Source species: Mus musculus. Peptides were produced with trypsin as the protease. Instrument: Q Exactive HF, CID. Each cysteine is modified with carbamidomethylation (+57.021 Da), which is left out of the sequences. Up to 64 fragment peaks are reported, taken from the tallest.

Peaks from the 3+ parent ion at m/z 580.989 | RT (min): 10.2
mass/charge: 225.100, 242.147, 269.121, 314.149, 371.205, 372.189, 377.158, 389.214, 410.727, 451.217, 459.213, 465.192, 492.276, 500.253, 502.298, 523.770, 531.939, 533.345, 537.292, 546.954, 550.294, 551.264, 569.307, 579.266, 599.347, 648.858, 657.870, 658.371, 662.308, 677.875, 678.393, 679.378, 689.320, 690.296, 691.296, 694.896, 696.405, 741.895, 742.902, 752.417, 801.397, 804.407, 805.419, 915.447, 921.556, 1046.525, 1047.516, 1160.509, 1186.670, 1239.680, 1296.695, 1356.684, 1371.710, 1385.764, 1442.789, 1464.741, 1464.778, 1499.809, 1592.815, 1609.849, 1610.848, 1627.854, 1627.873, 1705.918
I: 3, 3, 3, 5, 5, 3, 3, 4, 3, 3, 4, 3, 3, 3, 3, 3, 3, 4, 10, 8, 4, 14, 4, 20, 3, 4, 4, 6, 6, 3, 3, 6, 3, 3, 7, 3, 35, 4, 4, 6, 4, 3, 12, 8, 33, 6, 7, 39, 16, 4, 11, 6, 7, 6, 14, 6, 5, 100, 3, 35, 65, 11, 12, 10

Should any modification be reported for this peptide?
No modifications to list.

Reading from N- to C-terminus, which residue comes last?
K (lysine).

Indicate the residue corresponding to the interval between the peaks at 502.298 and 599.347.
The two peaks differ by 97.049; this matches proline (P), residue mass 97.053.

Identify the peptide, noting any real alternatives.
LQGGAQGAHPKPPLQNK, firm, 99%

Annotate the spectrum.
b2 242.147
y3-18 371.205
y3-17 372.189
y3 389.214
y4 502.298
internal-PKPPL 533.345
y5 599.347
y12^2 657.870
y6-17 679.378
y6 696.405
y15-17^2 741.895
y8 921.556
y11 1186.670
y13 1385.764
y14 1442.789
y15 1499.809
y16-17 1610.848
y16 1627.873